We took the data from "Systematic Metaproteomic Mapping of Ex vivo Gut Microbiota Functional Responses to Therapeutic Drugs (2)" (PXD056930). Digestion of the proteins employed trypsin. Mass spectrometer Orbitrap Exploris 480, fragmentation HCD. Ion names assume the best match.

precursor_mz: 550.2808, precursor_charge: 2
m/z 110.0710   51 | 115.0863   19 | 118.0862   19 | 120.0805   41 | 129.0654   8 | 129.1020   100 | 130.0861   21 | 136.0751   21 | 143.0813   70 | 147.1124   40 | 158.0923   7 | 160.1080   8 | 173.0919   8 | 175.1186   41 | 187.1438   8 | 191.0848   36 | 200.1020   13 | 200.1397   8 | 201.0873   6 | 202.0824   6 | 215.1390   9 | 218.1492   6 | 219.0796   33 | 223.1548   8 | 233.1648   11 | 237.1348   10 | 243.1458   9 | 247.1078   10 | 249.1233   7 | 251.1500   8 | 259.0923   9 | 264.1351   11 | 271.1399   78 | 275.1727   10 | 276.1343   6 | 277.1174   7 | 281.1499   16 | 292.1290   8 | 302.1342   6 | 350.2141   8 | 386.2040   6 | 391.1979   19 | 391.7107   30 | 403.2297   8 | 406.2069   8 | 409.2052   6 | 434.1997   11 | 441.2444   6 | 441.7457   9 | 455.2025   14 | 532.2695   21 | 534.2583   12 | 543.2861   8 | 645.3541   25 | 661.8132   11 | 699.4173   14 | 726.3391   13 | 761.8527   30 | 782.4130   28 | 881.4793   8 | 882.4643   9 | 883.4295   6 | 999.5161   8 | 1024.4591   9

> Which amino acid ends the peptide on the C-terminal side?
Lysine, K.

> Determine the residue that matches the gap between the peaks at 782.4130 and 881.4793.
gap=99.0663; residue=valine (V); residue mass=99.0684

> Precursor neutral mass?
1098.547 Da. Working: subtract the proton mass 1.00728 from the m/z, then multiply by 2.

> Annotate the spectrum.
147.1124: y1, 218.1492: y2, 275.1727: y3, 403.2297: y4, 532.2695: y5, 645.3541: y6, 782.4130: y7, 391.7107: y7²⁺, 881.4793: y8, 441.2444: y8²⁺, 219.0796: b2, 455.2025: b4, 129.1020: y1-H2O, 130.0861: y1-NH3, 200.1397: y2-H2O, 386.2040: y4-NH3, 191.0848: a2, 110.0710: imm H

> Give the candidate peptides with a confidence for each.
SMVHIEQGAK (high, 99%)

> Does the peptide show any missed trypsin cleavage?
Missed cleavages: none.

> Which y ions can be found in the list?
y1, y2, y3, y4, y5, y6, y7 and y8.

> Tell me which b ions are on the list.
b2 and b4.

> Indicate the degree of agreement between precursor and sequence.
Expected m/z 550.2819; deviation -1.9 ppm.